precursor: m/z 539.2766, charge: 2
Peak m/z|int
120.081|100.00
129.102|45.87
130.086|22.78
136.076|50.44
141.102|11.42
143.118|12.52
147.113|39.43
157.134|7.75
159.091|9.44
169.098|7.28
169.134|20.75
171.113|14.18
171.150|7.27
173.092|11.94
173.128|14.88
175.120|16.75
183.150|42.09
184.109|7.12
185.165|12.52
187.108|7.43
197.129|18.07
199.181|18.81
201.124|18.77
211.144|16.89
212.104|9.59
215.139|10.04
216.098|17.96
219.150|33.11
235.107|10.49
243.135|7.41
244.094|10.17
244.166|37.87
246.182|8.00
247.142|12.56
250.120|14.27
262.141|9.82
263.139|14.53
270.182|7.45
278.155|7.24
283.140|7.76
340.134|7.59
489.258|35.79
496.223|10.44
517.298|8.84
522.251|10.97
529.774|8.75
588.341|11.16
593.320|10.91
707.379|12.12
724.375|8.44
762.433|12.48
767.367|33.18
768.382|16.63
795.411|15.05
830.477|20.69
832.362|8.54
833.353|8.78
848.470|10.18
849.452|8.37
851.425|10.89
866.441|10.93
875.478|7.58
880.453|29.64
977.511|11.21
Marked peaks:
* 147.113 = y1 +K
* 262.141 = y2 +D
* 724.375 = y6
* 795.411 = y7 +A
* 866.441 = y8 +A
* 212.104 = b2 +NP
* 283.140 = b3 +A
* 129.102 = y1-H2O
* 130.086 = y1-NH3
* 184.109 = a2
* 120.081 = Imm-F
Best candidate: NPAAMALFDK
How sure: confident, 99%
Mods: none
Elemental formula: C48H76N12O14S
Calculated mass: 1076.5325 Da
Measured neutral mass: 1076.539 Da

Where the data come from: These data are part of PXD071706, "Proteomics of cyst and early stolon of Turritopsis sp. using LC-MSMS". Sample conditions: organism: Turritopsis sp; material: early stolon; treatment: mechanical injury. Digestion enzyme: trypsin. Instrument: LTQ Orbitrap; fragmentation: HCD.